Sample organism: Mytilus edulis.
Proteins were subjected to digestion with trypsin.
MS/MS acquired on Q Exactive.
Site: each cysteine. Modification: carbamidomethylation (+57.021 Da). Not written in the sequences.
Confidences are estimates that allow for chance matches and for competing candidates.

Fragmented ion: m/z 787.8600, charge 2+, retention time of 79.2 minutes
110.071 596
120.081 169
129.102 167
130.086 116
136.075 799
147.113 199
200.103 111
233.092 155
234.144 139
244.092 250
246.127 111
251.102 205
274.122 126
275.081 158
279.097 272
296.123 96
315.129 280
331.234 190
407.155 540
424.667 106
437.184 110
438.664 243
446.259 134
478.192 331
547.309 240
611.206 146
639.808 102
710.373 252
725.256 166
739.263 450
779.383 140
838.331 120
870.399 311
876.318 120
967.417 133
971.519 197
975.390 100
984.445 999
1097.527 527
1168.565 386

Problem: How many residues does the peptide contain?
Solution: Peptide length = 13 residues.

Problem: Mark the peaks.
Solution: 147.113 is y1 | 331.234 is y3 | 446.259 is y4 | 547.309 is y5 | 710.373 is y6 | 870.399 is y7 | 984.445 is y8 | 1097.527 is y9 | 1168.565 is y10 | 279.097 is b2 | 407.155 is b3 | 478.192 is b4 | 129.102 is y1-H2O | 130.086 is y1-NH3 | 967.417 is y8-NH3 | 639.808 is y11-H2O 2+ | 251.102 is a2 | 200.103 is QA internal | 244.092 is DQ internal | 275.081 is NC internal | 315.129 is DQA internal | 136.075 is imm(Y)

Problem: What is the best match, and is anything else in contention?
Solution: YDQAINCYTDAIK (confidence 99%)

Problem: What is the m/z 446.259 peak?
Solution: That's y4 at m/z 446.259, in other words the last 4 residues (DAIK), charge 1+.

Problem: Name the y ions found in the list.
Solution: y1, y3, y4, y5, y6, y7, y8, y9 and y10.